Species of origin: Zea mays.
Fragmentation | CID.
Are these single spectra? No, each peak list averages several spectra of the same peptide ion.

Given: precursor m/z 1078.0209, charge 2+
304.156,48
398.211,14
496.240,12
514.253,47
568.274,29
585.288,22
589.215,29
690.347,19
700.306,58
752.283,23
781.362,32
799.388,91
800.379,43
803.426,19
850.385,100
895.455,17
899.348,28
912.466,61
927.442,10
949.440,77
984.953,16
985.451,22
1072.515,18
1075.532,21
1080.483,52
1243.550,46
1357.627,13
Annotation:
y2+: 304.156
y5+: 690.347
y6+: 850.385
y7+: 949.440
y8+: 1080.483
y9+: 1243.550
y16++: 984.953
b5+: 514.253
b6+: 585.288
b7+: 700.306
b8+: 799.388
b9+: 912.466
b10+: 1075.532
b5-H2O+: 496.240
b6-NH3+: 568.274
b8-H2O+: 781.362
b9-NH3+: 895.455
b8+ M+1: 800.379
y16++ M+1: 985.451
Putative peptide: SVAQQADVIYMVC(cam)C(cam)LLER (prob. 99%)
Molecular formula: C91H151N25O29S3
Theoretical neutral mass: 2154.0272 Da
Matched intensity: 84%
Bonds covered: 11 of 17
Order not shown by the fragments: S1-V2, A3-Q5, C14-L16, E17-R18